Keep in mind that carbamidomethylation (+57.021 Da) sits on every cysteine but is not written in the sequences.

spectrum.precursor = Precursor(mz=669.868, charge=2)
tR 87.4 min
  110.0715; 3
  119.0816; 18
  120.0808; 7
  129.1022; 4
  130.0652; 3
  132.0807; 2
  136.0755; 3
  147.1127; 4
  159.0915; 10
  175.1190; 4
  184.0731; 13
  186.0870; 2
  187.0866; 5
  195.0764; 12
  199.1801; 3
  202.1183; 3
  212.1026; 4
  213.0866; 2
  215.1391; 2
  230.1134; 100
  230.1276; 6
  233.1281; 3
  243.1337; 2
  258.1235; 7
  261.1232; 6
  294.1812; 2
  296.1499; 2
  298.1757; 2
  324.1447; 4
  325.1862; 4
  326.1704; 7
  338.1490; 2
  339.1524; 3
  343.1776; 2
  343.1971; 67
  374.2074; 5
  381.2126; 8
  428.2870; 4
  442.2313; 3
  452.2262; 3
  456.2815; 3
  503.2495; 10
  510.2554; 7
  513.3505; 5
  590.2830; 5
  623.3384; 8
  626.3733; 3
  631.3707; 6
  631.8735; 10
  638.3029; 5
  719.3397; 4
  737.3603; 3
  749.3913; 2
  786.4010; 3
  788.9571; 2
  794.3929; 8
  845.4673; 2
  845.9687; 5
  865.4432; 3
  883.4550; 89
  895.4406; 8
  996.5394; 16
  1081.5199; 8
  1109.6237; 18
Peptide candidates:
* TQLIPYLESFK | near certain, 99%
Elemental formula: C64H99N13O18
Theoretical neutral mass: 1337.7231 Da
Intensity explained: 69%
Cleavages seen: 9 of 10
Organism: Phaffia rhodozyma
Neutral mass: 1337.721 Da
Identified fragments: 120.0808 [imm. F]; 129.1022 [y1-H2O]; 136.0755 [imm. Y]; 147.1127 [y1]; 202.1183 [a2]; 212.1026 [b2-H2O]; 213.0866 [b2-NH3]; 215.1391 [internal-LE-CO]; 230.1134 [b2]; 233.1281 [internal-PY-CO]; 243.1337 [internal-LE]; 261.1232 [internal-PY]; 294.1812 [y2]; 325.1862 [b3-H2O]; 326.1704 [b3-NH3]; 343.1971 [b3]; 374.2074 [internal-IPY]; 381.2126 [y3]; 428.2870 [a4]; 442.2313 [y7^2]; 456.2815 [b4]; 503.2495 [internal-PYLE]; 510.2554 [y4]; 590.2830 [internal-PYLES]; 623.3384 [y5]; 786.4010 [y6]; 865.4432 [y7-H2O]; 883.4550 [y7]; 996.5394 [y8]; 1109.6237 [y9]
Apparently also in the isolation window: AWWTGVWYNR [z=2] - 175.1190 [y1]; 258.1235 [b2]; 452.2262 [y3]; 638.3029 [y4]; 794.3929 [y6]; 895.4406 [y7]; 1081.5199 [y8]

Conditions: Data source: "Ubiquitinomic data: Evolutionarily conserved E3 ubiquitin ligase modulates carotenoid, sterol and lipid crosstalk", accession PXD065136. The sample analysed here came from Phaffia rhodozyma. Experimental condition: strain: CBS 6938; genotype: wild type; material: cells; time: 12 h culture; extract: K-ε-GG ubiquitin remnant peptide enrichment. Digestion enzyme: trypsin. MS/MS on Q Exactive HF-X, fragmentation by HCD.